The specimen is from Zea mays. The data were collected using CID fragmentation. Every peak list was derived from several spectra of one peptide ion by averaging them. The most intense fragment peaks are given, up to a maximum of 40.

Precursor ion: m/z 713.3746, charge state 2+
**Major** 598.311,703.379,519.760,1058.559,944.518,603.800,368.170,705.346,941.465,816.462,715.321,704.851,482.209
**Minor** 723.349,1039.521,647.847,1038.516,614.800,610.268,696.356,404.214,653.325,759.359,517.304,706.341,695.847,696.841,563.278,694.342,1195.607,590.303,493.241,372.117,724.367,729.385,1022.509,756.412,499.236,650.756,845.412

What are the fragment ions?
{"y5": 517.30, "y6": 703.38, "y7": 816.46, "y8": 944.52, "y9": 1058.56, "y10": 1195.61, "y10^2": 598.31, "y11^2": 647.85, "b3": 368.17, "b4": 482.21, "b5": 610.27, "b6": 723.35, "b8": 1022.51, "b6-H2O": 705.35, "precursor-NH3^2": 704.85, "internal HNQI": 493.24, "b6-H2O iso1": 706.34}

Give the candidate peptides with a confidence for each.
MVHNQIWISAAR
Reliability: very high, 99%

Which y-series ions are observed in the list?
y5, y6, y7, y8, y9, y10 and y11.

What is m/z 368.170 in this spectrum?
The peak at m/z 368.170 is assigned to b3, which represents the first 3 residues (MVH), charge 1+.

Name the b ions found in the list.
b3, b4, b5, b6 and b8.